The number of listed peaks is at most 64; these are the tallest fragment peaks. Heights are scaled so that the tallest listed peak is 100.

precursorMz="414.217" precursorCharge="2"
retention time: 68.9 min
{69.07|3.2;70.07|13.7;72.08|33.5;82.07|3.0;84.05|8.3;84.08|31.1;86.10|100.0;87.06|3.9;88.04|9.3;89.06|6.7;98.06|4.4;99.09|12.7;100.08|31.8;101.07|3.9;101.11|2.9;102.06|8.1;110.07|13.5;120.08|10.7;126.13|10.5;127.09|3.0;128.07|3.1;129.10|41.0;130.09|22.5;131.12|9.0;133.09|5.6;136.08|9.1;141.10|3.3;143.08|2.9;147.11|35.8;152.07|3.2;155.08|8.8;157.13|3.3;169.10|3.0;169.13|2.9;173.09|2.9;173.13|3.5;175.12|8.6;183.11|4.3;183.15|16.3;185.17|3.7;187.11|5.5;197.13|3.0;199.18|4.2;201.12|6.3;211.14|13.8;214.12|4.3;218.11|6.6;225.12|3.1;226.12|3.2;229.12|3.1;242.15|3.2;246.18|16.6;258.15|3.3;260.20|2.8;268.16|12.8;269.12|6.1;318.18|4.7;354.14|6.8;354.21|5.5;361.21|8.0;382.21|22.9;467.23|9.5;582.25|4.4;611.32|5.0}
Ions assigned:
imm. L/I: 86.10
y1-18: 129.10
y1: 147.11
imm. V: 72.08
imm. K-17: 84.08
y1-17: 130.09
y2: 246.18
imm. H: 110.07
b4: 467.23
imm. D: 88.04
imm. E-18: 84.05
imm. E: 102.06
y3: 361.21
b2: 201.12
b5: 582.25
b2-18: 183.11
a2: 173.13
imm. K: 101.11
Call: SIEHDVK
Probability: 0.85
Could also be: something else [0.15]
Calculated monoisotopic mass: 826.4185 Da | Matched intensity: 53% | Bonds covered: 4 of 6 | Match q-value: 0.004 | From protein: Group-specific protein (C35C5.9, Q93333) | Residues: 2-8

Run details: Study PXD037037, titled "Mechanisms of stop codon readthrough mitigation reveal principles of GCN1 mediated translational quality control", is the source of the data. Species in the dataset: Caenorhabditis elegans and Homo sapiens. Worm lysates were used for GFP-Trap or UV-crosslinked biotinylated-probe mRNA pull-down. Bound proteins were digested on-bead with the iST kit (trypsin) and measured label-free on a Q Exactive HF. The digestion used trypsin. Peptides were fragmented with HCD and the spectra were recorded on Q Exactive HF.